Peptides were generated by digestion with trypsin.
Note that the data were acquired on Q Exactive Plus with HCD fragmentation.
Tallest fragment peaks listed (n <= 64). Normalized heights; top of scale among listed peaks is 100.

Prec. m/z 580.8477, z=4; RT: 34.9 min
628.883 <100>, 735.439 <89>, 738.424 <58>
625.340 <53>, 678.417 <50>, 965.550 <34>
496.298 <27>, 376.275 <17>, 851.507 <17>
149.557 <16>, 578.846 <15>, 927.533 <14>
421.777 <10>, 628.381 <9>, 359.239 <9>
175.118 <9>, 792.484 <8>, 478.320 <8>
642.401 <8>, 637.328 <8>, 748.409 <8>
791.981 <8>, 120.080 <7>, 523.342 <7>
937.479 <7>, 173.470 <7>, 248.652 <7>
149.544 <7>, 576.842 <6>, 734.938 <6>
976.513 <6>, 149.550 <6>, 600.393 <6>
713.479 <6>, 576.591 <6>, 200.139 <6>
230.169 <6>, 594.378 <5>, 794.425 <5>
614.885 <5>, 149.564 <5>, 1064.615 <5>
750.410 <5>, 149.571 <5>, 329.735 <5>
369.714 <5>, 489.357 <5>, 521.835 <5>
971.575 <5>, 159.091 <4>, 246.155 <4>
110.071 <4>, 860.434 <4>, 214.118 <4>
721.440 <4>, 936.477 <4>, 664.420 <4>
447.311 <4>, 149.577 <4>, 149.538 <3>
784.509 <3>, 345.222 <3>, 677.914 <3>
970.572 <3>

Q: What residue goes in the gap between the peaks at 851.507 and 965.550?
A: They sit 114.043 apart, and that matches asparagine (N) (residue mass 114.043).

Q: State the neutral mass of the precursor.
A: The calculation (m/z − 1.00728) × 4 returns 2319.362 Da.

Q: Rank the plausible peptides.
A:
1. (tmt)-AK(tmt)PSISDVVNILEHLAR (0.99)

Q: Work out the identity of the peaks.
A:
  110.071 immonium H
  175.118 y1
  214.118 int(VN)
  230.169 tag ion
  246.155 y2
  248.652 y4 2+
  329.735 b2 2+
  359.239 y3
  369.714 y6 2+
  421.777 b4 2+
  478.320 b5 2+
  496.298 y4
  521.835 b6 2+
  576.591 precursor-NH3 4+
  576.842 precursor-NH3 4+ M+1
  625.340 y5
  628.883 b8 2+
  678.417 b9 2+
  735.439 b10 2+
  738.424 y6
  791.981 b11 2+
  792.484 b11 2+ M+1
  851.507 y7
  965.550 y8
  1064.615 y9

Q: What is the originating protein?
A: Peptidase C14 caspase domain-containing protein (CTHT_0013640, G0S1H7, Chaetomium thermophilum), residues 423 to 439.

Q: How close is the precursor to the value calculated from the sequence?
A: Theoretical m/z 580.8493; mass error -2.7 ppm.